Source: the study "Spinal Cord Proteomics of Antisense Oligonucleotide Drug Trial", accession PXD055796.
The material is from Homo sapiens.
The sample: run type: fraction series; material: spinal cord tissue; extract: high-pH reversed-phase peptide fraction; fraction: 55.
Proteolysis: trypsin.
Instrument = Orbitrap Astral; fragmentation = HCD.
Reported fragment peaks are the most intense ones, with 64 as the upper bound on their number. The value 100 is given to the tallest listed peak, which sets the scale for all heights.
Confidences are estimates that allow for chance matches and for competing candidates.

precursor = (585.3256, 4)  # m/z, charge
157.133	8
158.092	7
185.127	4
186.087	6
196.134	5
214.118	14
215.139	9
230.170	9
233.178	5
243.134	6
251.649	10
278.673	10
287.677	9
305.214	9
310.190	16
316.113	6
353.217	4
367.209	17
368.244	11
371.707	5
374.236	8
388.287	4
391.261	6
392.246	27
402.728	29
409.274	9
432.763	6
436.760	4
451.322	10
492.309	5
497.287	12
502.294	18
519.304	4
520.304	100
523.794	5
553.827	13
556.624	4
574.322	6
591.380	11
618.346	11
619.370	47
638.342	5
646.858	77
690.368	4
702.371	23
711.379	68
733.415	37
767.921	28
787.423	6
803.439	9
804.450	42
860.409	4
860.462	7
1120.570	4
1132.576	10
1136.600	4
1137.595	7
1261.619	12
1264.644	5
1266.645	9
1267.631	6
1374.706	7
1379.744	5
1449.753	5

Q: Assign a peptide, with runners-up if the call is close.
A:
1. [TMTpro]-SQVNALEGELEEQRK[TMTpro]	99%

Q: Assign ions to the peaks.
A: y1 at 451.322; y3²⁺ at 368.244; y4²⁺ at 432.763; y5²⁺ at 497.287; y6²⁺ at 553.827; y7²⁺ at 618.346; y8²⁺ at 646.858; y9²⁺ at 711.379; y10²⁺ at 767.921; y11²⁺ at 803.439; y12²⁺ at 860.462; b1 at 392.246; b2 at 520.304; b3 at 619.370; b4 at 733.415; b5 at 804.450; y8-NH3²⁺ at 638.342; y9-H2O²⁺ at 702.371; b2-H2O at 502.294; b5-NH3 at 787.423; a2 at 492.309; a3 at 591.380; internal AL-CO at 157.133; internal NA-CO at 158.092; internal AL at 185.127; internal NA at 186.087; internal VN at 214.118; internal LE-CO at 215.139; internal LE at 243.134; internal EGE at 316.113; intact tag at 305.214